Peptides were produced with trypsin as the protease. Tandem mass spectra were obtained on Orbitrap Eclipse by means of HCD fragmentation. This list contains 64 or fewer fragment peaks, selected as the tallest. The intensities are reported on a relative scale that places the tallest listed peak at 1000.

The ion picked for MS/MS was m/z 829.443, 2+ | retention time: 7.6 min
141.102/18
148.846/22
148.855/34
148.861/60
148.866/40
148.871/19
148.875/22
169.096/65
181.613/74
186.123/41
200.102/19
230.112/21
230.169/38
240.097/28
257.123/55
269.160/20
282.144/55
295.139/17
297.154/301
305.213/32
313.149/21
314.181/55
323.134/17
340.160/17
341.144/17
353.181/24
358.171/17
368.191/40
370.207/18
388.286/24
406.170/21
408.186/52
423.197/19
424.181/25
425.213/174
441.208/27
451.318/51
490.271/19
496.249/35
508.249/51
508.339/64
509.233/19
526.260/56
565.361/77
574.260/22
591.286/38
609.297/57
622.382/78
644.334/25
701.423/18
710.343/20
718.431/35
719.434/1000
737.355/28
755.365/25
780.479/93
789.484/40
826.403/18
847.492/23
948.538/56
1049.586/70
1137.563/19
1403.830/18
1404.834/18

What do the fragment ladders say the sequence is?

The precursor at m/z 829.443 with charge 2+ has a neutral mass of 1656.871 Da.

The y-ion series, read from the C-terminus, with a start of 19.018 (water plus a proton):
y1 451.318: +432.300 = K(+304.21)
y2 508.339: +57.021 = G
y3 565.361: +57.022 = G
y4 622.382: +57.021 = G
y5 719.434: +97.052 = P
y6 847.492: +128.058 = Q
y7 948.538: +101.046 = T
y8 1049.586: +101.048 = T
Subtract the last y ion from the whole peptide (MH+): 608.29 = a gap, not read here

With a proton (1.007) as the starting point, the b ladder from the N-terminus reads:
b(n) 282.144: +281.137 = a gap, not read here
b(n) 353.181: +71.037 = A
b(n) 609.297: +256.116 = tentatively Q + Q
b(n) 710.343: +101.046 = T

Combined: [281.137 Da]A[256.116 Da]TTQPGGGK(tmtpro). These steps give only the mass of each gap.

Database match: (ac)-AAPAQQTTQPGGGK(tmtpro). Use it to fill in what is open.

(ac)-AAP weighs 281.138, for the gap of 281.137.
QQ weighs 256.117, for the gap of 256.116.
The peptide's calculated mass is 1656.876 Da.

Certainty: 99%
Ions assigned:
ion	m/z
y5	719.434
internal PAQ	297.154
internal PAQQ	425.213
y4	622.382
y3	565.361
y8	1049.586
internal AP	169.096
y2	508.339
b6	609.297
y7	948.538
internal PAQQT	526.260
b3	282.144
internal QQ	257.123
y1	451.318
internal APAQ	368.191
b6-H2O	591.286
intact tag	305.213
b4	353.181
y6	847.492
internal QT	230.112
b7	710.343
internal AQ	200.102
internal AP-CO	141.102
internal QPGG	340.160
internal QQT	358.171